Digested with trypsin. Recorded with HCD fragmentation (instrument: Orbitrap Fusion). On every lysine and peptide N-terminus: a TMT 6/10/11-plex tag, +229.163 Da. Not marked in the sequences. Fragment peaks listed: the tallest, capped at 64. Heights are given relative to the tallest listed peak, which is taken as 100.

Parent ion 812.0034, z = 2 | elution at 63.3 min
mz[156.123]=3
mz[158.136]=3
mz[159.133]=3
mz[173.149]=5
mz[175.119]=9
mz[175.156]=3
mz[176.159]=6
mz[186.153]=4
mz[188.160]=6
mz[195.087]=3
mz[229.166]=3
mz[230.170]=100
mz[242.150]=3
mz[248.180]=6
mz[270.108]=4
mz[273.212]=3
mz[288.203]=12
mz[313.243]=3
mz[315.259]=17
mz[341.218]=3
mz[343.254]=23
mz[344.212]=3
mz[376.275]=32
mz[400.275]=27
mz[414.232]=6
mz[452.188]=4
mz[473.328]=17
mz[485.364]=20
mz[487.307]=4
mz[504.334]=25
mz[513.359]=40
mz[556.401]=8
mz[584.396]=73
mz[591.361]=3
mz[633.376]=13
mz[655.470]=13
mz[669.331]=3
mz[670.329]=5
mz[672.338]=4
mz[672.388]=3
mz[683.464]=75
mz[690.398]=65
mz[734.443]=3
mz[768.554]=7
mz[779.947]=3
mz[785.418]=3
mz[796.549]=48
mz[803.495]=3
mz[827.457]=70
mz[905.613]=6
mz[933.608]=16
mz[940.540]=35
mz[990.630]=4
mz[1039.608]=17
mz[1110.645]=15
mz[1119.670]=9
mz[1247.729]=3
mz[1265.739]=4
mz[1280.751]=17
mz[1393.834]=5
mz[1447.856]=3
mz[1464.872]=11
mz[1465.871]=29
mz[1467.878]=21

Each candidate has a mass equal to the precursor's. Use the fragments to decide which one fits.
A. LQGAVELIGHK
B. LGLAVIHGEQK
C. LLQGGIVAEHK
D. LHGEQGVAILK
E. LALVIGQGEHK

B: LGLAVIHGEQK.

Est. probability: 99%
What each peak is:
* 376.275 = y1
* 504.334 = y2
* 633.376 = y3
* 690.398 = y4
* 827.457 = y5
* 414.232 = y5++
* 940.540 = y6
* 1039.608 = y7
* 1110.645 = y8
* 1280.751 = y10
* 343.254 = b1
* 400.275 = b2
* 513.359 = b3
* 584.396 = b4
* 683.464 = b5
* 796.549 = b6
* 933.608 = b7
* 990.630 = b8
* 1119.670 = b9
* 1247.729 = b10
* 487.307 = y2-NH3
* 672.388 = y4-H2O
* 315.259 = a1
* 485.364 = a3
* 556.401 = a4
* 655.470 = a5
* 768.554 = a6
* 905.613 = a7
* 803.495 = precursor-NH3++
* 195.087 = internal HG
* 242.150 = internal GLA
* 341.218 = internal GLAV
* 452.188 = internal HGEQ
* 230.170 = cleaved tag